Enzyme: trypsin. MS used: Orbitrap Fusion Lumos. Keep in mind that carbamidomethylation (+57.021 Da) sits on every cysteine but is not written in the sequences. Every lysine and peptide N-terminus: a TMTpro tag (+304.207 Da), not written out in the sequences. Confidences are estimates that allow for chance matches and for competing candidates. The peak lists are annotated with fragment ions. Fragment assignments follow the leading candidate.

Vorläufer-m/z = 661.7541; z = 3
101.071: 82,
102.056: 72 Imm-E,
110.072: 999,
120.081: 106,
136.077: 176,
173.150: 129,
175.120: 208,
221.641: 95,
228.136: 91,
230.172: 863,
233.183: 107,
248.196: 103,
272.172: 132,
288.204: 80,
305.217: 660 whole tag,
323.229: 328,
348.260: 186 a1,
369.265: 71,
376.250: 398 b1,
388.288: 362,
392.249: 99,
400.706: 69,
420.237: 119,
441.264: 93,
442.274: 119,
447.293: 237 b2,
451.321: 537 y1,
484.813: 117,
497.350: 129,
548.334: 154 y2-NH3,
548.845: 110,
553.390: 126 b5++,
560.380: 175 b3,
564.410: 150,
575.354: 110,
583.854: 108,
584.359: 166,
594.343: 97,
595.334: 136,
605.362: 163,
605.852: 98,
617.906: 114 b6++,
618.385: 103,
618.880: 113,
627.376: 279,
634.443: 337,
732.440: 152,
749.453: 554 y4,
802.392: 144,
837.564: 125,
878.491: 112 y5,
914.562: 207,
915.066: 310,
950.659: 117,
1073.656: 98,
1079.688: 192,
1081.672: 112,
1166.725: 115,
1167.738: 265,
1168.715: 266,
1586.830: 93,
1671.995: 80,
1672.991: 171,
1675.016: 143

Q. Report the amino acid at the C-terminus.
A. K (lysine).

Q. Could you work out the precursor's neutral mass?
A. Take the m/z, subtract 1.00728, multiply what remains by 3, and you get 1982.240 Da.

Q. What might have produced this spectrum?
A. AALKLEPSNK (confidence 99%)

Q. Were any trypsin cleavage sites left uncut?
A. Yes, 1: after K4.

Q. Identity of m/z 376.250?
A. What appears at m/z 376.250 is b1, namely the first residue (A), charge 1+.

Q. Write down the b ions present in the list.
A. b1, b2, b3, b5 and b6.

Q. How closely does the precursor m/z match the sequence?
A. The calculated m/z is 661.7521, so the error is +3.0 ppm.